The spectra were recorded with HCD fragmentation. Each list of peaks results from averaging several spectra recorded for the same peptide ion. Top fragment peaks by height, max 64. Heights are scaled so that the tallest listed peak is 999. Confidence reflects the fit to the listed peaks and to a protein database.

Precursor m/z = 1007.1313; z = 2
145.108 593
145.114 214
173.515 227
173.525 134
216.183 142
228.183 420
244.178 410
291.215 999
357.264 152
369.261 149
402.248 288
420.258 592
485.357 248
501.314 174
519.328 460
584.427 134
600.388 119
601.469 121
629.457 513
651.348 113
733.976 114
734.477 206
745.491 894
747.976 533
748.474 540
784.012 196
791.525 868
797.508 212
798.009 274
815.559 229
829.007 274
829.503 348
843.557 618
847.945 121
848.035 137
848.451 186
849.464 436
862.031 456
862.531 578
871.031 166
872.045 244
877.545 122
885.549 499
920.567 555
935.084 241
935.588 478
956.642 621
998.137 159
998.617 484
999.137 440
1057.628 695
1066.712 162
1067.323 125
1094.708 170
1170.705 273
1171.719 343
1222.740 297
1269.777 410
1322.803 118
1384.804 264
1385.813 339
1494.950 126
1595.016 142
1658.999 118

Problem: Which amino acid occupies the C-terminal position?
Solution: It is lysine (K).

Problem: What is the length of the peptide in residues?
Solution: 12 amino acid residues.

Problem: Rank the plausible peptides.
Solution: [iTRAQ4plex]-VIK[iTRAQ4plex]DVLHEK[iTRAQ4plex]VEK[iTRAQ4plex] - 0.99

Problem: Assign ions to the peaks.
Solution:
y1	291.215
y2	420.258
y3	519.328
y4	791.525
y5	920.567
y6	1057.628
y7	1170.705
y8	1269.777
y9	1384.804
y10²⁺	829.007
y11²⁺	885.549
b1	244.178
b2	357.264
b3	629.457
b5	843.557
b6	956.642
b8	1222.740
b9	1494.950
b9²⁺	747.976
b10²⁺	797.508
b11²⁺	862.031
y2-H2O	402.248
y3-H2O	501.314
a1	216.183
a3	601.469
a5	815.559
p-H2O²⁺	998.137
p-NH3²⁺	998.617
int IK[iTRAQ4plex]DV	600.388
intact tag	145.108
b9²⁺ isotope	748.474
b10²⁺ isotope	798.009
y10²⁺ isotope	829.503
b11²⁺ isotope	862.531
y7 isotope	1171.719
y9 isotope	1385.813

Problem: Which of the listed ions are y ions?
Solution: y1, y2, y3, y4, y5, y6, y7, y8, y9, y10 and y11.

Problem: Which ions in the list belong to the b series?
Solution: b1, b2, b3, b5, b6, b8, b9, b10 and b11.

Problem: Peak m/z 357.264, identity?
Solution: For m/z 357.264, the assignment is b2: the first 2 residues (VI), charge 1+.